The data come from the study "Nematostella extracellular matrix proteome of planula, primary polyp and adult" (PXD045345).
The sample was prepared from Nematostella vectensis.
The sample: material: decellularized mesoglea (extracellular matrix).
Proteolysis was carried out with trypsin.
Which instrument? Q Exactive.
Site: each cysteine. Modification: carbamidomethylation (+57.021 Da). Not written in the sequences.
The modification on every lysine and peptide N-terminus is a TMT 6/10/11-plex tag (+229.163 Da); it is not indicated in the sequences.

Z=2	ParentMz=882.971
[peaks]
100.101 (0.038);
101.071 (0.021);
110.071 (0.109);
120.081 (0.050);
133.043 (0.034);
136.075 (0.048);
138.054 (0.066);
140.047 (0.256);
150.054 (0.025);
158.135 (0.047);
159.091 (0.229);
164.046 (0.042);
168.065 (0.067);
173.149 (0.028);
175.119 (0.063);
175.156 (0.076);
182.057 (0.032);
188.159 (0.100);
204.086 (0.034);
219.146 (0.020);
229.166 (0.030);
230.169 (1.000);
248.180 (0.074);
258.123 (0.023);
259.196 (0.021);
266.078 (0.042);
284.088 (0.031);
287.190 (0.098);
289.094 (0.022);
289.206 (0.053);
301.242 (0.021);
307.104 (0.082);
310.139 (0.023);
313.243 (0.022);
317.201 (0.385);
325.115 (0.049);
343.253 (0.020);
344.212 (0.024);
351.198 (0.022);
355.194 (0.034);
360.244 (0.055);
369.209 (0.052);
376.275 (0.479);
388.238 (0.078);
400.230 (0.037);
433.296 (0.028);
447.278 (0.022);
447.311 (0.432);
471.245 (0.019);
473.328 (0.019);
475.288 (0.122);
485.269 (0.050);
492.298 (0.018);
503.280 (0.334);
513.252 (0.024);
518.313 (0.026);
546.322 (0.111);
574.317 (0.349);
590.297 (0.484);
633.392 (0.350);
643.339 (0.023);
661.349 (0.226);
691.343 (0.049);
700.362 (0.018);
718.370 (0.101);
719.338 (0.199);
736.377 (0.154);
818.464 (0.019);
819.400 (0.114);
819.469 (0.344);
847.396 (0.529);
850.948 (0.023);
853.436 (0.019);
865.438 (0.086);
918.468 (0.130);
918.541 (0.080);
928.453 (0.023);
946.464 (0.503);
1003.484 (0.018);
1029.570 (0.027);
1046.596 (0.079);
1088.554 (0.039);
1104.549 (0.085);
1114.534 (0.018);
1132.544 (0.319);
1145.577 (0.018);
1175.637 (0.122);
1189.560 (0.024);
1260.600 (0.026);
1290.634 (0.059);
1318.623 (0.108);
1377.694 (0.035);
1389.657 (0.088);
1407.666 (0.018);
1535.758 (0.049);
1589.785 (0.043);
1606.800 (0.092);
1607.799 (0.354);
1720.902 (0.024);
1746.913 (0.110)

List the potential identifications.
GTSDEQVWWAK - confident, 99%

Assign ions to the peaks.
- 101.071: immonium Q
- 159.091: immonium W
- 230.169: whole tag
- 258.123: internal WA
- 259.196: a1
- 287.190: b1
- 360.244: a2
- 376.275: y1
- 388.238: b2
- 447.278: a3
- 447.311: y2
- 590.297: b4
- 633.392: y3
- 691.343: a5
- 719.338: b5
- 819.400: a6
- 819.469: y4
- 847.396: b6
- 918.468: a7
- 918.541: y5
- 928.453: b7-H2O
- 946.464: b7
- 1029.570: y6-NH3
- 1046.596: y6
- 1104.549: a8
- 1114.534: b8-H2O
- 1132.544: b8
- 1175.637: y7
- 1290.634: a9
- 1318.623: b9
- 1377.694: y9
- 1389.657: b10

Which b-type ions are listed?
b1, b2, b4, b5, b6, b7, b8, b9 and b10.